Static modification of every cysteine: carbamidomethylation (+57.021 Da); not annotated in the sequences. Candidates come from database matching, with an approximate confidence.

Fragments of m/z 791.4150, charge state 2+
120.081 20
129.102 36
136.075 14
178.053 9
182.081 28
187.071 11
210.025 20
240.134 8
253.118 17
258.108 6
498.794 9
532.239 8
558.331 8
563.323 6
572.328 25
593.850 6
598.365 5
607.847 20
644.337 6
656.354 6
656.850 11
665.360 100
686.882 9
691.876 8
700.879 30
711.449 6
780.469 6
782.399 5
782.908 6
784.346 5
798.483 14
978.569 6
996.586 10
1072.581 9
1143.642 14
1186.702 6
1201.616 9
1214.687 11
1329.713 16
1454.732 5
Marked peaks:
immonium F	120.081
immonium Y	136.075
y1	182.081
int AD	187.071
b2-H2O	240.134
y2	253.118
int ADA	258.108
b9^2+	498.794
int PTFAD	532.239
b10-H2O^2+	563.323
b10^2+	572.328
b5	598.365
b11^2+	607.847
b12-H2O^2+	656.354
b12-NH3^2+	656.850
b12^2+	665.360
b13-H2O^2+	691.876
b13^2+	700.879
b6	711.449
b7-H2O	780.469
precursor-NH3^2+	782.908
y7	784.346
b7	798.483
b9-H2O	978.569
b9	996.586
b10	1143.642
b11	1214.687
b12	1329.713
Peptide call: KEAIRISPTFADAY
Posterior probability: 99%
Modified residues: none
Calculated monoisotopic mass: 1580.8199 Da
From protein: UDP-N-acetylglucosamine--peptide N-acetylglucosaminyltransferase 110 kDa subunit (OGT, O15294)
Species: Homo sapiens
Neutral mass: 1580.815 Da

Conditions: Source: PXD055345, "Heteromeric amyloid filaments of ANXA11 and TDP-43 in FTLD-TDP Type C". In terms of species, the sample is from Homo sapiens. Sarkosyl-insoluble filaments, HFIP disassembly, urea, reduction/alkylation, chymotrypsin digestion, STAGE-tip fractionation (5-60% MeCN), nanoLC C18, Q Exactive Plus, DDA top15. Recorded for this sample: material: prefrontal cortex, sarkosyl-insoluble filament extract; clinical group: FTLD-TDP type C; extract: sarkosyl-insoluble, chymotrypsin digest; fraction: 4. Protein cleavage by chymotrypsin. Fragmentation: HCD; instrument: Q Exactive Plus.